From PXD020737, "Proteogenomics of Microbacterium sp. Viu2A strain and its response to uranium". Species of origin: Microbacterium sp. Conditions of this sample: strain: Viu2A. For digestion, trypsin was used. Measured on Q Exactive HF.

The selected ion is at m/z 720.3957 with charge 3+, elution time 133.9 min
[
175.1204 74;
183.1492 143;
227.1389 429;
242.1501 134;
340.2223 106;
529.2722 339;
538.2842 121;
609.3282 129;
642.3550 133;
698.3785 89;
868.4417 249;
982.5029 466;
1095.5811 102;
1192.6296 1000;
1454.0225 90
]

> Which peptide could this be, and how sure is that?
(ac)-ALLDTAAVAVPLGGPELPQER (confidence 99%)

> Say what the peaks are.
1192.63 [y11], 982.50 [y9], 227.14 [b2], 529.27 [y4], 868.44 [y7], 242.15 [int AAV], 642.36 [y5], 609.33 [b6-H2O], 538.28 [b5-H2O], 340.22 [b3], 1095.58 [y10], 698.38 [b7], 175.12 [y1]

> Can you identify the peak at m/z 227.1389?
The peak at m/z 227.1389 is assigned to b2, which represents the first 2 residues (AL), charge 1+.